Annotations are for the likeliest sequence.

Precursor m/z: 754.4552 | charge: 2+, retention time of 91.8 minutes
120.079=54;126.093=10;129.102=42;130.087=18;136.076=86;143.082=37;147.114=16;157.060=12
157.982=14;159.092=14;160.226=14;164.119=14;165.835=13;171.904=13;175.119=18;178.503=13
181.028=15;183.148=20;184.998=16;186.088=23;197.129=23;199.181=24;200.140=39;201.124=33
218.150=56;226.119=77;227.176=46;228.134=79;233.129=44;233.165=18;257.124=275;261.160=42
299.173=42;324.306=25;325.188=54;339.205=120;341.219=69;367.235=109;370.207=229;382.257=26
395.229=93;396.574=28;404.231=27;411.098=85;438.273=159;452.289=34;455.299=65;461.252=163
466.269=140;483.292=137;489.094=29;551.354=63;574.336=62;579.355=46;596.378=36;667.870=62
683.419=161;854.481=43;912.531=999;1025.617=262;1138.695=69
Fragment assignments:
ion	m/z
y1	147.114
y2	218.150
y3	404.231
y4	461.252
y5	574.336
y8	912.531
y9	1025.617
y10	1138.695
y12^2+	683.419
b2	143.082
b3	257.124
b4	370.207
b5	483.292
b6	596.378
y1-H2O	129.102
y1-NH3	130.087
y2-H2O	200.140
y2-NH3	201.124
b5-NH3	466.269
b6-NH3	579.355
a5	455.299
internal-AN	186.088
internal-LL-CO	199.181
internal-PQ	226.119
internal-LL	227.176
internal-NL	228.134
internal-ANL	299.173
internal-LPQ	339.205
internal-NLL	341.219
internal-LLPQ	452.289
W immonium	159.092
Call: AANLLLPQLIGWAK
Est. probability: 99%
Modifications: none
Theoretical neutral mass: 1506.8922 Da
Mass error: +2.4 ppm
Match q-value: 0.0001
Protein: Single-stranded DNA-binding protein, putative (PF3D7_0520400, Q8I3Q6)
Residues the ladder does not order: P7-L9

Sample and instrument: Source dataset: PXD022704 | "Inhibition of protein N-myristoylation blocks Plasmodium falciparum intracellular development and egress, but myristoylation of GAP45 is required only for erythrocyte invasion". The sample under study is from Plasmodium falciparum 3D7. Recorded for this sample: strain: 3D7; material: schizont-stage parasites (saponin-lysed infected erythrocytes); treatment: vehicle (DMSO); time: 11 hours labelling, 34 to 45 hours post-invasion; medium: RPMI 1640 with Albumax II; extract: YnMyr-labelled proteins, neutravidin enriched. The digestion used trypsin. The measurements were made on Q Exactive.